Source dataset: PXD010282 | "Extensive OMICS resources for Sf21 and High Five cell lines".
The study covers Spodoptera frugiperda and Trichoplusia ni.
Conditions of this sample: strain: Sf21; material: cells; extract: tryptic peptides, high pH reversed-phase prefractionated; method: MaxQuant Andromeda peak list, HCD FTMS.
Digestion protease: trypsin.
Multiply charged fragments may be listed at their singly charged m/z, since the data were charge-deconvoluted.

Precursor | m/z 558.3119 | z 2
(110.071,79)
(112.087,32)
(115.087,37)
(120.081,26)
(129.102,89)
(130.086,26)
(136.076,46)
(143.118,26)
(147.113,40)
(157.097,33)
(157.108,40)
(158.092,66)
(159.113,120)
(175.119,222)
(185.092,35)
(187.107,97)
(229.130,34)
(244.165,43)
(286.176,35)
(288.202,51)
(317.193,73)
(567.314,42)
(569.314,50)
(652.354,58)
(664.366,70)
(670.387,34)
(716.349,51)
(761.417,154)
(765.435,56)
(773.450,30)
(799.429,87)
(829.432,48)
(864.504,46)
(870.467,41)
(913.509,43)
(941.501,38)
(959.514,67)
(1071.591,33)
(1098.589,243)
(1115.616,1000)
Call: RGELTLEAAR, probability 0.99
Modified residues: none; Formula: C46H82N16O16; Precursor error: -0.2 ppm; Matched intensity: 53%; Cleavages seen: 6 of 9; Measured neutral mass: 1114.609 Da; Order not shown by the fragments: G2-E3, L4-L6
Fragment annotation: y(1) = 175.12 | y(3) = 317.19 | y(7) = 773.45 | y(9) = 959.51 | b(6) = 670.39 | b(7) = 799.43 | b(8) = 870.47 | b(9) = 941.50 | y(1)-H2O = 157.11 | y(1)-NH3 = 158.09 | y(2)-NH3 = 229.13 | a(9) = 913.51 | p = 1115.62 | R-NH3 immonium = 112.09